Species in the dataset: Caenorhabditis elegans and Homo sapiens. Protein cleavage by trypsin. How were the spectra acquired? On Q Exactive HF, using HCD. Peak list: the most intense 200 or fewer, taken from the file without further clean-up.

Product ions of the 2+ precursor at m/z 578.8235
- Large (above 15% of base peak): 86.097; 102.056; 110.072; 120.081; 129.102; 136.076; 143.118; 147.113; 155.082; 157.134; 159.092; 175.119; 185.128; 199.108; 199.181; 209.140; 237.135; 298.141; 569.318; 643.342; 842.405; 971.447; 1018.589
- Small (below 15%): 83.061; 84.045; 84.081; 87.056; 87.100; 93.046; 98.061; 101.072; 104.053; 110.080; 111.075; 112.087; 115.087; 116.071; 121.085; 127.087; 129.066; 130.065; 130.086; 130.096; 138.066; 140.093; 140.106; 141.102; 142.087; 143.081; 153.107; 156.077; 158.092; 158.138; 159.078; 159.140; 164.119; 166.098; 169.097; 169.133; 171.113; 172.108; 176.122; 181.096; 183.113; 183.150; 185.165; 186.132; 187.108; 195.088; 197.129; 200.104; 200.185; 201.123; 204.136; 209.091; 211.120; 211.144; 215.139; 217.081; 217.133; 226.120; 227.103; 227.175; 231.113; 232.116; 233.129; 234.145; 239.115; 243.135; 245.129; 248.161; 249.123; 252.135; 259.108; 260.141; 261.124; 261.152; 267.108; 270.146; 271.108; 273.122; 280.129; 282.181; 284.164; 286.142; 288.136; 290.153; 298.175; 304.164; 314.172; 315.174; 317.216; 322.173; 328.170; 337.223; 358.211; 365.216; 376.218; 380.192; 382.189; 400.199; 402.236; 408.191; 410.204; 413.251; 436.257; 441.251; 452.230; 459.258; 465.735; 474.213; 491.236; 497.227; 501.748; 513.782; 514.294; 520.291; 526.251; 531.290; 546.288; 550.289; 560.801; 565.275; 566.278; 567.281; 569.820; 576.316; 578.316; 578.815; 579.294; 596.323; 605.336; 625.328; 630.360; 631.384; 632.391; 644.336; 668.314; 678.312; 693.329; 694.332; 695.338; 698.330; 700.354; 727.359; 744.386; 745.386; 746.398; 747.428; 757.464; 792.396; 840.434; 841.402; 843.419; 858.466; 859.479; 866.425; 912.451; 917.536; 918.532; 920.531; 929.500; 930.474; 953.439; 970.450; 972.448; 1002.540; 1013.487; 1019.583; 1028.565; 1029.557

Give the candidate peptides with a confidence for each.
LLWTPSGPASK
Confidence: 0.99

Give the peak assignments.
84.081 imm K-NH3, 86.097 imm L/I, 87.100 imm L/I M+1, 129.102 y1-H2O, 130.086 y1-NH3, 147.113 y1, 159.092 imm W, 199.181 a2, 200.185 a2 M+1, 226.120 internal GPA, 227.175 b2, 234.145 y2, 286.142 internal TPS, 322.173 y7++, 402.236 y4, 410.204 internal PSGPA, 413.251 b3, 441.251 y5-H2O, 459.258 y5, 465.735 y9++, 546.288 y6, 625.328 y7-H2O, 643.342 y7, 727.359 y8-NH3, 744.386 y8, 912.451 y9-H2O, 930.474 y9
Likely also present: HVYPVMLIGK, 2+, precursor 578.83. Ions: 204.136 y2, 237.135 b2, 317.216 y3, 400.199 b3, 596.323 b5, 757.464 y7, 920.531 y8